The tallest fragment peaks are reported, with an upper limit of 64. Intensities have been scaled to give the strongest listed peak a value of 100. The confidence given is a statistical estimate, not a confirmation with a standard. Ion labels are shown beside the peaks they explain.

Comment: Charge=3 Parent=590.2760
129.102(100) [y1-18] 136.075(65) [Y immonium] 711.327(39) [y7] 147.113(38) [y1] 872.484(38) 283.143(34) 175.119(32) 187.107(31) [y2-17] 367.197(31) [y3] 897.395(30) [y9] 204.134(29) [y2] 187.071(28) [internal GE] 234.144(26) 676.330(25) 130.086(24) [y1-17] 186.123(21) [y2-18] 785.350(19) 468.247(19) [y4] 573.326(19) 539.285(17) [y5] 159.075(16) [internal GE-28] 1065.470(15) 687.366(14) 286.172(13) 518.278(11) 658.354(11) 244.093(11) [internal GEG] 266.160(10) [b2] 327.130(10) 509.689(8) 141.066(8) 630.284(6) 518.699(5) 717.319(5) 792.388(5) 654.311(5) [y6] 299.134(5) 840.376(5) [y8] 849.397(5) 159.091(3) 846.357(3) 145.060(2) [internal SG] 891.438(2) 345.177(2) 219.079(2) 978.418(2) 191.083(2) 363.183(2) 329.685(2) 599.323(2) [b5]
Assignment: HKFSVSGEGEGDATYGK (prob. 99%)
Molecular formula: C76H113N21O28; Cleavages seen: 11 of 16; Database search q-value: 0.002; Protein: Green fluorescent protein (GFP, P42212); Residues: 25-41; Species: Aequorea victoria; Observed mass: 1767.806 Da; Residues the ladder does not order: H1-K2, F3-V5, S6-E8

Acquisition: The origin of the sample is Arabidopsis thaliana. Sample details: strain: Col-0; material: roots; treatment: naphthyl acetic acid; dose: 5 µM; time: 3 days after treatment (17 days growth); medium: 0.3x Murashige and Skoog, 1% sucrose, liquid; extract: anti-GFP co-immunoprecipitation of crosslinked microsomes. The proteins were cleaved with trypsin. Acquisition instrument: Q Exactive.